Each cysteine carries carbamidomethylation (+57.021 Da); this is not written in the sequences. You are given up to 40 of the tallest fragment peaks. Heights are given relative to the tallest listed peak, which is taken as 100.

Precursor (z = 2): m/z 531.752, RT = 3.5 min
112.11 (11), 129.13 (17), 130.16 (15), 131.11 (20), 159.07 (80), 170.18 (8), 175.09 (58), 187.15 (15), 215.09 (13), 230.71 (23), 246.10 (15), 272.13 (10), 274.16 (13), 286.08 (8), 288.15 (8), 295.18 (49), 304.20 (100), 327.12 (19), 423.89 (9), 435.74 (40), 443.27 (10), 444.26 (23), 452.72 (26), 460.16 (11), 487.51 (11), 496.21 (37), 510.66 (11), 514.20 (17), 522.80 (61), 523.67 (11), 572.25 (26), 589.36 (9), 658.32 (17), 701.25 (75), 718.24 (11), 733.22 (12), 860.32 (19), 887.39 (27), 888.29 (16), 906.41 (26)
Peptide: ASWEERER, probability 99%
Modifications: none
Molecular formula: C44H67N15O16
Matched intensity: 48%
Bonds covered: 7 of 7
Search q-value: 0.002
Measured neutral mass: 1061.489 Da
Assignments: 131.11: a2, 175.09: y1, 286.08: y2-H2O or y4-H2O 2+, 295.18: y4 2+, 304.20: y2, 327.12: b3-H2O, 443.27: y3-NH3, 452.72: y6 2+, 460.16: y3, 496.21: y7 2+, 522.80: p-H2O 2+, 572.25: y4-NH3, 589.36: y4, 718.24: y5, 887.39: y6-NH3

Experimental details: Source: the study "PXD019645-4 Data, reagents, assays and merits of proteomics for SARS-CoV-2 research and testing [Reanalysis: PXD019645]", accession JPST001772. Cell lysates digested, fractionated, analysed by LC-MS/MS on an Orbitrap Fusion Lumos. Protease used: trypsin. Measured on Orbitrap Fusion Lumos. Low-resolution MS/MS; allow 0.5 m/z on fragment masses.